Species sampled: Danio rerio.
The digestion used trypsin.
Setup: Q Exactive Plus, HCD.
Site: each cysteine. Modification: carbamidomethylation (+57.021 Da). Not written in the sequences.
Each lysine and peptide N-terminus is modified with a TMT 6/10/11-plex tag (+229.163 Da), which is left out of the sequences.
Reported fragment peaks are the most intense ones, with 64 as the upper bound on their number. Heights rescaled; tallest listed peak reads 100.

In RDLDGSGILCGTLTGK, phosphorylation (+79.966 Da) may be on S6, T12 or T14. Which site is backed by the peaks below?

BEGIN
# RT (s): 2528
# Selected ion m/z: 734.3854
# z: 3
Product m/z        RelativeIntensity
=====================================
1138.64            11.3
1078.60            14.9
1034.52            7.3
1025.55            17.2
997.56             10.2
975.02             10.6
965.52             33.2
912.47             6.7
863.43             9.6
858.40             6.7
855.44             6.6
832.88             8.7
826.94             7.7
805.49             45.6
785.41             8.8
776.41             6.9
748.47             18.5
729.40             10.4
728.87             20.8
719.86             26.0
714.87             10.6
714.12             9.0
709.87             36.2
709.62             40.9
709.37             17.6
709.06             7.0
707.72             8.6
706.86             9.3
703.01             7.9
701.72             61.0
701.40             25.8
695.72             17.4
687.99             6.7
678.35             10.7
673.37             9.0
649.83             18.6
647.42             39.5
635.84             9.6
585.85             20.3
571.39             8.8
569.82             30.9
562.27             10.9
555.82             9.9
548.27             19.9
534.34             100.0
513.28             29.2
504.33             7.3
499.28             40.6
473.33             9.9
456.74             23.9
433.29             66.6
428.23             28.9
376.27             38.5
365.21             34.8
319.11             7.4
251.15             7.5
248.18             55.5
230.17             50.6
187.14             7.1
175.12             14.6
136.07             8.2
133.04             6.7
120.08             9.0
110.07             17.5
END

For y5 at 748.47, y6 at 805.49 and y7 at 965.52, S6 gives a match and placement on T12 gives none. Supporting ion data: y3 at 534.34, y4 at 647.42 and y6 at 805.49. Fit: S6, not T14. The site is S6, that is, RDLDGS[Phospho]GILCGTLTGK.

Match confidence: confident, 99%
Explained peaks: 133.04: immonium C(cam); 230.17: whole tag; 251.15: b2^2+; 319.11: int. CGT; 365.21: b4^2+; 376.27: y1; 428.23: b6-H3PO4^2+; 433.29: y2; 456.74: b7-H3PO4^2+; 513.28: b8-H3PO4^2+; 534.34: y3; 562.27: b8^2+; 569.82: b9-H3PO4^2+; 647.42: y4; 649.83: b10-H3PO4^2+; 678.35: b11-H3PO4^2+; 701.72: precursor-H3PO4^3+; 728.87: b12-H3PO4^2+; 729.40: b4; 748.47: y5; 785.41: b13-H3PO4^2+; 805.49: y6; 855.44: b6-H3PO4; 912.47: b7-H3PO4; 965.52: y7; 1025.55: b8-H3PO4; 1078.60: y8; 1138.64: b9-H3PO4